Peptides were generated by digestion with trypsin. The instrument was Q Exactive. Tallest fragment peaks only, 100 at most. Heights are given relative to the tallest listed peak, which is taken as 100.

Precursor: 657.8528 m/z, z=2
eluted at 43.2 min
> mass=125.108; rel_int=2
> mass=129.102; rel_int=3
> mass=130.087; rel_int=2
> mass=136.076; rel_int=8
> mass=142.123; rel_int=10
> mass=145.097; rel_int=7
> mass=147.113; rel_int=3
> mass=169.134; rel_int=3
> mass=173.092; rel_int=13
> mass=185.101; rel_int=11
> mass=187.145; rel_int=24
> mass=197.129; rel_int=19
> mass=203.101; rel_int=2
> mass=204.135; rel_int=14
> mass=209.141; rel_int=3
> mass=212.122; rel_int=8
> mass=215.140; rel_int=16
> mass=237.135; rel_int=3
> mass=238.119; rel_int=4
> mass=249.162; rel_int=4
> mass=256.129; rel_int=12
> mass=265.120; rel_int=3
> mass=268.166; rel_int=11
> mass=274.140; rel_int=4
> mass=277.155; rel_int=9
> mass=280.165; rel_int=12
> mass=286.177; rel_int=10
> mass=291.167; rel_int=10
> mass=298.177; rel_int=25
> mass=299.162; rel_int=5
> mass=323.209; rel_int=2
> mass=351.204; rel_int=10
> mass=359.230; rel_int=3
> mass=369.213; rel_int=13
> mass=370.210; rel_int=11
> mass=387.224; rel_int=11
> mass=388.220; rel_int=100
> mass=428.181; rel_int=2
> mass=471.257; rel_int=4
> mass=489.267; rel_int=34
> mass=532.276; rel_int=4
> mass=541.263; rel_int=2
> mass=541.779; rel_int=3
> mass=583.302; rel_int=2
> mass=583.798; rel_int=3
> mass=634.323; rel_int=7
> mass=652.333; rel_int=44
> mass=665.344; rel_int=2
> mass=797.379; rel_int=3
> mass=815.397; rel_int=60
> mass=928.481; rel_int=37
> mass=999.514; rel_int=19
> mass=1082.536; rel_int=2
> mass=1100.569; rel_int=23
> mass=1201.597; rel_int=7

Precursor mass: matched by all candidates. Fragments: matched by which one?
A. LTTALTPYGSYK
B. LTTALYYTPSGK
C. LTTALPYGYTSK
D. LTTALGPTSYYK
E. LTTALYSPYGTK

Answer: B (LTTALYYTPSGK).

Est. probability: 0.99
Marked peaks: 388.220 -> y4+, 815.397 -> y7+, 652.333 -> y6+, 928.481 -> y8+, 489.267 -> y5+, 298.177 -> b3-H2O+, 187.145 -> a2+, 1100.569 -> y10+, 197.129 -> b2-H2O+, 999.514 -> y9+, 215.140 -> b2+, 204.135 -> y2+, 369.213 -> b4-H2O+, 173.092 -> internal TA, 370.210 -> y4-H2O+, 268.166 -> internal TAL-H2O, 387.224 -> b4+, 286.177 -> internal TAL, 291.167 -> y3+, 277.155 -> internal LY, 136.076 -> Imm-Y, 145.097 -> internal TA-CO, 634.323 -> y6-H2O+, 471.257 -> y5-H2O+, 274.140 -> y3-NH3+, 249.162 -> internal LY-CO, 541.779 -> y10-H2O++, 129.102 -> y1-H2O+, 265.120 -> internal YT, 359.230 -> a4+, 147.113 -> y1+, 797.379 -> y7-H2O+, 130.087 -> y1-NH3+, 541.263 -> internal LYYT, 428.181 -> internal YYT